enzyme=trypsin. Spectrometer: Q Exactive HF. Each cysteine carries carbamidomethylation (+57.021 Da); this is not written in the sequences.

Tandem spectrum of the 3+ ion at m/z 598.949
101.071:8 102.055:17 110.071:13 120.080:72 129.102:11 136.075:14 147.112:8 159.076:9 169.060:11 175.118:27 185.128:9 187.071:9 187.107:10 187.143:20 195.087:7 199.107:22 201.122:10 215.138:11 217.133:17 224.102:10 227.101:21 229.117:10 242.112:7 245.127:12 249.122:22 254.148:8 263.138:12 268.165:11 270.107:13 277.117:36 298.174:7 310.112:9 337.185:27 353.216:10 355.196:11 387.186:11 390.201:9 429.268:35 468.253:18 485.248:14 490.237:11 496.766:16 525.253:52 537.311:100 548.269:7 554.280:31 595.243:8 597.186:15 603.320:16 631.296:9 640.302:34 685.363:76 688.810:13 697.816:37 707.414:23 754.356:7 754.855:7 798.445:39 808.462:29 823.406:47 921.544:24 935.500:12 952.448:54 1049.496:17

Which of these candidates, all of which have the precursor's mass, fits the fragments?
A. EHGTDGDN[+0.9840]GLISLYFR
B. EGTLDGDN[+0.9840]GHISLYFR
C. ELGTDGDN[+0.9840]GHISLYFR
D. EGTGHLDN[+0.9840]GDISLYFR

EGTLDGDN[+0.9840]GHISLYFR, listed as B. Totals of matched b and y ions: 4 for A, 12 for B, 10 for C and 6 for D.

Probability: 99%
Identified fragments: a1 102.055, imm(H) 110.071, imm(F) 120.080, imm(Y) 136.075, a2 159.076, b2-H2O 169.060, y1 175.118, b2 187.071, b3-H2O 270.107, internal N[+0.9840]GH 310.112, internal GTLD 387.186, y7++ 468.253, y3 485.248, y8++ 496.766, y9++ 554.280, y11-H2O++ 631.296, y11++ 640.302, y5 685.363, y12-H2O++ 688.810, y12++ 697.816, y13++ 754.356, y13++ isotope 754.855, y6 798.445, y7 935.500